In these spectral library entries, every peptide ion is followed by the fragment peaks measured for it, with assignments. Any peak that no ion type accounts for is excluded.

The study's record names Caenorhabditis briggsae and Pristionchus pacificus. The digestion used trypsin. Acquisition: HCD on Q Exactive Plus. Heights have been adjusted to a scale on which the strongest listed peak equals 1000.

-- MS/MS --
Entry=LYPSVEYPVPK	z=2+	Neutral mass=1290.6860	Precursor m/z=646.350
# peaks
129.1025:122 = y1-H2O
136.0758:391 = imm. Y
147.1130:72 = y1
157.0970:72 = int(PS-CO)
185.0923:149 = int(PS)
226.1550:45 = y2-H2O
244.1656:350 = y2
249.1599:562 = a2
266.1500:50 = int(PSV-H2O)
277.1540:141 = b2
284.1597:56 = int(PSV)
413.2027:40 = int(PSVE)
440.2878:83 = y4
508.2770:1000 = y9++
576.2687:52 = int(PSVEY)
603.3453:68 = y5
732.3920:140 = y6
831.4647:109 = y7
918.4949:172 = y8
1015.5463:406 = y9
Match probability: 99%